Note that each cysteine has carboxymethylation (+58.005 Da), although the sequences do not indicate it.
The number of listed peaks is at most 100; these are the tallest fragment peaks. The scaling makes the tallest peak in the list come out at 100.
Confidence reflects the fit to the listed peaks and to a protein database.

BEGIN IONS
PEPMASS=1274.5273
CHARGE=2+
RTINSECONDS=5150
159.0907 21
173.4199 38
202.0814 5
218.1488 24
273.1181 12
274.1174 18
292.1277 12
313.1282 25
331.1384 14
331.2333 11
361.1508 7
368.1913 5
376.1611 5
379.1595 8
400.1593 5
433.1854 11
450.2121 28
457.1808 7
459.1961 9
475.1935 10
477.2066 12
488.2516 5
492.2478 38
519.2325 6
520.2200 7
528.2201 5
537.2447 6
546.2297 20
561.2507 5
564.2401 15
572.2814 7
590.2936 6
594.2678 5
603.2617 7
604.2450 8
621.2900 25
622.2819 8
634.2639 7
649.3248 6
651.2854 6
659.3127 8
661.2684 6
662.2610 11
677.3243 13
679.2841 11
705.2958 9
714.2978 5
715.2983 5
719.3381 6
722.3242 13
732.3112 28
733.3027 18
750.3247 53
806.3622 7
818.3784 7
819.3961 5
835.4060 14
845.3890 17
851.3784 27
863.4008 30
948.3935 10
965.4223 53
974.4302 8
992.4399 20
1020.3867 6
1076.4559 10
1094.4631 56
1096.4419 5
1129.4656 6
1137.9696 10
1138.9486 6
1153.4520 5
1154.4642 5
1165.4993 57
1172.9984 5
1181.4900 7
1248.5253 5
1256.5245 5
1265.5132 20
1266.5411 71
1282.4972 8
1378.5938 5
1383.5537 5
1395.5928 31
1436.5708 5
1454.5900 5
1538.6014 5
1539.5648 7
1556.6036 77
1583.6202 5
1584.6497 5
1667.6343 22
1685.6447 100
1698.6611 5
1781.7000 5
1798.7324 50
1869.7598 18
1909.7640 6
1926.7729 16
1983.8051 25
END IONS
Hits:
- WSGFSGGAIECETAENTEECIAK (99%)
Formula: C106H158N26O43S2 | Theoretical neutral mass: 2547.0417 Da | Precursor mass error: -0.7 ppm | Intensity explained: 76% | Cleavages seen: 20 of 22 | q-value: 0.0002 | Residues whose order the peaks leave open: F4-S5, A22-K23
Peak identities:
* 159.0907 = Imm-W
* 202.0814 = internal SGG
* 218.1488 = y2
* 273.1181 = internal SGGA
* 274.1174 = b2
* 292.1277 = internal SGF
* 313.1282 = b3-H2O
* 331.1384 = b3
* 331.2333 = y3
* 379.1595 = internal SGFS
* 492.2478 = y4
* 604.2450 = b6-H2O
* 621.2900 = y5
* 651.2854 = a7
* 661.2684 = b7-H2O
* 679.2841 = b7
* 722.3242 = a8
* 732.3112 = b8-H2O
* 733.3027 = y6-NH3
* 750.3247 = b8
* 835.4060 = a9
* 845.3890 = b9-H2O
* 851.3784 = y7
* 863.4008 = b9
* 948.3935 = y8-NH3
* 965.4223 = y8
* 974.4302 = b10-H2O
* 992.4399 = b10
* 1076.4559 = y9-H2O
* 1094.4631 = y9
* 1129.4656 = y21-NH3(2+)
* 1137.9696 = y21(2+)
* 1153.4520 = b11
* 1154.4642 = b11 13C
* 1165.4993 = y10
* 1181.4900 = y22(2+)
* 1248.5253 = y11-H2O
* 1265.5132 = parent-H2O(2+)
* 1266.5411 = y11
* 1282.4972 = b12
* 1383.5537 = b13
* 1395.5928 = y12
* 1436.5708 = b14-H2O
* 1454.5900 = b14
* 1538.6014 = y13-H2O
* 1539.5648 = y13-NH3
* 1556.6036 = y13
* 1583.6202 = b15
* 1667.6343 = y14-H2O
* 1685.6447 = y14
* 1781.7000 = b17-NH3
* 1798.7324 = b17
* 1869.7598 = y16
* 1909.7640 = b18-H2O
* 1926.7729 = y17
* 1983.8051 = y18

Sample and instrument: Sample: Homo sapiens. The study tests whether conditioned medium from human adipose-derived mesenchymal stromal cells promotes fibrosis resolution in vitro, and whether cytokine priming of the cells enhances this effect. The secreted proteome of resting and cytokine-primed stromal cell conditioned medium from four donors was profiled by label-free LC-MS/MS. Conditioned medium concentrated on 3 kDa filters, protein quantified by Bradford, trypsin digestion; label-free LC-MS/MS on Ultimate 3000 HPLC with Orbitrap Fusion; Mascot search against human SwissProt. Proteolytic enzyme: trypsin. Instrument | Orbitrap Fusion.